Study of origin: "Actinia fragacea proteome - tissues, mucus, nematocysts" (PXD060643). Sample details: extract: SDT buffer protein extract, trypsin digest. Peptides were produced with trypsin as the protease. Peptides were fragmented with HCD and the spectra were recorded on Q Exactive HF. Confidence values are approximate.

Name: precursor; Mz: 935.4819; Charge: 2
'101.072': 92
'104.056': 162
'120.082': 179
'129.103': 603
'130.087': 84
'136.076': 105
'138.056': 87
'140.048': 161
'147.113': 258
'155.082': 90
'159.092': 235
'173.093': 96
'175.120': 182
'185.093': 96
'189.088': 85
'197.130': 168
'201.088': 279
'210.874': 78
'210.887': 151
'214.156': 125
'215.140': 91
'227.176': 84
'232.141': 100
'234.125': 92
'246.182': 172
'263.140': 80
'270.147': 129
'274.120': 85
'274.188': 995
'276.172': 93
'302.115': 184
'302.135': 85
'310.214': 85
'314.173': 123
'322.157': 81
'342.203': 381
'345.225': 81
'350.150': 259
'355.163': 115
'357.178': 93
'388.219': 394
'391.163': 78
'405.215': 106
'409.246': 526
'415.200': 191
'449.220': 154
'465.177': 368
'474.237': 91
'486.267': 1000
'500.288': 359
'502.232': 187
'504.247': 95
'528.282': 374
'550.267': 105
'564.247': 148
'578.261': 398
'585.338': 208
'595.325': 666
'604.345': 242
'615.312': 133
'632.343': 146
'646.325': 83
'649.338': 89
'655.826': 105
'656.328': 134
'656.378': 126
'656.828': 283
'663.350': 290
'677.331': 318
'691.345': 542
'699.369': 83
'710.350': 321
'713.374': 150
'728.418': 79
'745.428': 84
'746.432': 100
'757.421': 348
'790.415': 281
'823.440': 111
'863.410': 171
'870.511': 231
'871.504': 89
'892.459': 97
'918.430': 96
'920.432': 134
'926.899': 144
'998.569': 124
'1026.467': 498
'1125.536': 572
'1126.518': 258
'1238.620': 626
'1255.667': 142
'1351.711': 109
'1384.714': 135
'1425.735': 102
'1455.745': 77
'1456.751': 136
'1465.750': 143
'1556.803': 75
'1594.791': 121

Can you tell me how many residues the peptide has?
It has 15 residues.

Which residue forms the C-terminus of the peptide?
Arginine [R].

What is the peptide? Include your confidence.
KFENIIVYC[Carbamidomethyl]TQEIGR
Estimated confidence: confident
Lower-ranked matches: none

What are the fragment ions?
101.072 imm(Q)
120.082 imm(F)
136.076 imm(Y)
175.120 y1
232.141 y2
276.172 b2
345.225 y3
405.215 b3
502.232 b4-NH3
604.345 a5
615.312 b5-NH3
632.343 b5
745.428 b6
863.410 y7
1026.467 y8
1125.536 y9
1238.620 y10
1351.711 y11
1465.750 y12
1594.791 y13

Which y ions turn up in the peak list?
y1, y2, y3, y7, y8, y9, y10, y11, y12 and y13.

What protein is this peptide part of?
Mitochondrial import receptor subunit TOM70-like (LOC116292097, A0A6P8HRE5, Actinia tenebrosa), residues 258 to 272.

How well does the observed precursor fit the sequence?
+2.0 ppm, based on a calculated m/z of 935.4800.